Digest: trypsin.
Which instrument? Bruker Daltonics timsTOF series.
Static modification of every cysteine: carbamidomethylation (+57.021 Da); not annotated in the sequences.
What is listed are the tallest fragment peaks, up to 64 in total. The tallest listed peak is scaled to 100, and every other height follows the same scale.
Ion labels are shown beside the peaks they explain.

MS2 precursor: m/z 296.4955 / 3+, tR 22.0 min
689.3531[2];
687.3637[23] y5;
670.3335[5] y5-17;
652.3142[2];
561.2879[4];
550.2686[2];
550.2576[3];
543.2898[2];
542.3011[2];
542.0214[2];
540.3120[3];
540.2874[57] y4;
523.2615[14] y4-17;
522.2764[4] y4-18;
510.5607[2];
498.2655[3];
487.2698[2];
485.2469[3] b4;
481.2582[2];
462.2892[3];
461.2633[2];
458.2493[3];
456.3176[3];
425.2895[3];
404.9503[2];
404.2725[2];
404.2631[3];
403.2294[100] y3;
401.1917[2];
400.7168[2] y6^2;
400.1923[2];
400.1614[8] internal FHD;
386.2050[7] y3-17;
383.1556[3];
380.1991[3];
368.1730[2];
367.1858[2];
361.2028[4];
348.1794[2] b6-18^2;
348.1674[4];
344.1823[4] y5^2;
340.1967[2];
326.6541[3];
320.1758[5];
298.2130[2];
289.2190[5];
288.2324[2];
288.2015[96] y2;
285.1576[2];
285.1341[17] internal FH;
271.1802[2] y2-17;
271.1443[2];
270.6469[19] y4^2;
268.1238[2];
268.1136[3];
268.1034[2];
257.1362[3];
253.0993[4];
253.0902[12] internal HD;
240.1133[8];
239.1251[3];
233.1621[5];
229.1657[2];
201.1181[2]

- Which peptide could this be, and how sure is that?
  SLFHDIR (prob. 99%)